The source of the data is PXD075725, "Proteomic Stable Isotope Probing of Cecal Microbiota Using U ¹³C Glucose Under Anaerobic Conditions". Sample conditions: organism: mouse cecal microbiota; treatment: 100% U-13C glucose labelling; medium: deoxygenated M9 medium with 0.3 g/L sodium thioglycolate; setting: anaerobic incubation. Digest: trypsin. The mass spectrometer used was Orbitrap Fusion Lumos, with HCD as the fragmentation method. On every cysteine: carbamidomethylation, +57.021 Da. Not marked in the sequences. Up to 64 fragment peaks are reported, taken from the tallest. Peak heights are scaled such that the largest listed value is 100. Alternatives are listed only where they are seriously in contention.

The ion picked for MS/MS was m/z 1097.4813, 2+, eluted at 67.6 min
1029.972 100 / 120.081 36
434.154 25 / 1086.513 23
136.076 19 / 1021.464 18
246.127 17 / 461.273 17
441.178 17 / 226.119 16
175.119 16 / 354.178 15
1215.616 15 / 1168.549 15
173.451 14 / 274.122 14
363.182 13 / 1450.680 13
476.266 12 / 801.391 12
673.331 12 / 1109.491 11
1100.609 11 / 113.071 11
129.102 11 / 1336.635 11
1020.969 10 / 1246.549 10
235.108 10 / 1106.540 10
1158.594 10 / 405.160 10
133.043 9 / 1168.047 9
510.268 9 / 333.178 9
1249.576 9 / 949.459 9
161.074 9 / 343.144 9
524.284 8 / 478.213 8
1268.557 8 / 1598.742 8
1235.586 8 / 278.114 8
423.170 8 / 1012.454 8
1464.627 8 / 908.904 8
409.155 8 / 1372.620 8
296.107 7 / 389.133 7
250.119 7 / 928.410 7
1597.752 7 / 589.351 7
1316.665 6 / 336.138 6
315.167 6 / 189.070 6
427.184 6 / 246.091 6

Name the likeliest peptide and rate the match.
CLCYFNTETNCAAILGMR
Posterior probability: 99%

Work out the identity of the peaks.
120.081 (immonium F), 133.043 (a1), 136.076 (immonium Y), 175.119 (y1), 246.127 (a2), 274.122 (b2), 363.182 (y3), 434.154 (b3), 476.266 (y4), 589.351 (y5), 1106.540 (y10), 1235.586 (y11), 1336.635 (y12), 1450.680 (y13), 1597.752 (y14), 1598.742 (y14 13C)

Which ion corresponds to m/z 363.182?
m/z 363.182 is assigned as y3, that is, the last 3 residues (GMR), charge 1+.